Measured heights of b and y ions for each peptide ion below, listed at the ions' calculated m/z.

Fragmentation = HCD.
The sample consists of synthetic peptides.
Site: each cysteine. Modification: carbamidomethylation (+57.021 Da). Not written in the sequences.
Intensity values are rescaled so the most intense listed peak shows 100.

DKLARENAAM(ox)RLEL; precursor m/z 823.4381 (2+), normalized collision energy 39
132.102 11 y1+
244.129 100 b2+
261.145 15 y2+
357.213 65 b3+
428.250 24 b4+
449.741 15 b8++
485.259 16 b9++
530.330 42 y4+
584.352 36 b5+
713.394 28 b6+
748.402 23 y6+
827.437 33 b7+
898.474 45 b8+
969.511 43 b9+

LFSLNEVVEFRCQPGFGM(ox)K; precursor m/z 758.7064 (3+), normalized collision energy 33
147.113 38 y1+
261.160 100 b2+
294.148 14 y2+
348.192 49 b3+
351.170 28 y3+
498.238 6 y4+
622.289 11 y10++
652.312 49 y6+
686.810 19 y11++
704.361 37 b6+
736.345 38 y12++
785.879 47 y13++
850.400 31 y14++
907.422 54 y15++
963.964 14 y16++
1007.480 76 y17++
1081.014 24 y18++
1471.682 18 y12+

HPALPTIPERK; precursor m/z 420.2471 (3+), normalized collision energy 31
147.113 5 y1+
235.119 15 b2+
258.650 3 b5++
265.158 31 y4++
303.214 4 y2+
306.156 3 b3+
309.174 2 b6++
414.242 3 b8++
419.240 24 b4+
420.751 10 y7++
432.257 6 y3+
529.309 100 y4+
561.338 1 y10++
617.341 22 b6+
642.393 4 y5+
730.425 2 b7+
743.441 4 y6+
840.494 5 y7+

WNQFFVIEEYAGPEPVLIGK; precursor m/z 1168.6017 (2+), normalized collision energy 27
204.134 53 y2+
301.130 19 b2+
317.218 32 y3+
429.188 28 b3+
430.302 31 y4+
576.257 29 b4+
626.424 52 y6+
723.325 24 b5+
822.393 28 b6+
852.519 36 y8+
909.540 100 y9+
935.477 19 b7+
980.578 45 y10+
1143.641 35 y11+
1193.563 13 b9+
1272.683 40 y12+
1356.626 12 b10+
1401.726 54 y13+
1427.663 10 b11+
1514.810 57 y14+
1613.879 26 y15+
1760.947 29 y16+

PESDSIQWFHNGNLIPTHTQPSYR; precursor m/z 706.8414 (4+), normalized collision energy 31
175.119 7 y1+
227.103 70 b2+
261.637 1 y4++
314.135 15 b3+
338.182 1 y2+
376.190 1 y6++
425.214 1 y3+
429.162 18 b4+
444.720 31 y7++
495.244 6 y8++
516.194 9 b5+
522.267 45 y4+
543.770 100 y9++
578.961 15 y15+++
600.312 10 y10++
614.275 7 b10++
627.983 5 y16+++
629.278 7 b6+
650.326 22 y5+
671.297 6 b11++
690.010 6 y17+++
691.997 2 b18+++
699.807 4 b12++
713.875 2 y12++
725.680 3 b19+++
732.696 6 y18+++
742.386 9 y13++
751.373 42 y6+
756.829 31 b13++
757.336 35 b7+
768.366 2 b20+++
770.391 3 y19+++
799.401 30 y20+++
799.408 30 y14++
813.371 22 b14++
837.744 4 y21+++
866.754 29 y22+++
867.937 17 y15++
869.913 6 b15++
888.432 13 y7+
909.768 10 y23+++
941.471 7 y16++
943.416 4 b8+
989.480 9 y8+
1034.511 7 y17++
1086.533 85 y9+
1098.540 3 y18++
1198.598 2 y20++
1199.617 3 y10+
1625.734 1 b14+

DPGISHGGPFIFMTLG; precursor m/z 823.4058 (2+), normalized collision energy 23
290.171 18 y3+
539.769 27 b11++
568.280 21 y5+
613.304 71 b12++
678.824 58 b13++
729.348 100 b14++
785.890 27 b15++
1078.532 68 b11+
1225.600 47 b12+
1356.641 34 b13+

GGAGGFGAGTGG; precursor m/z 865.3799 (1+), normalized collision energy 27
115.050 1 b2+
133.061 1 y2+
186.087 2 b3+
234.108 6 y3+
243.109 6 b4+
291.130 9 y4+
300.130 12 b5+
419.188 100 y6+
447.199 37 b6+
504.220 24 b7+
566.257 35 y7+
575.257 56 b8+
623.278 17 y8+
632.279 24 b9+
680.300 22 y9+
733.326 40 b10+
751.337 10 y10+
790.348 13 b11+
808.358 2 y11+

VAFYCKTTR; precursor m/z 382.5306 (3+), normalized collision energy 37
171.113 11 b2+
175.119 31 y1+
253.158 2 y4++
276.167 13 y2+
318.181 1 b3+
333.174 25 y5++
377.214 46 y3+
414.705 13 y6++
505.309 62 y4+
665.340 100 y5+
828.403 57 y6+
975.472 3 y7+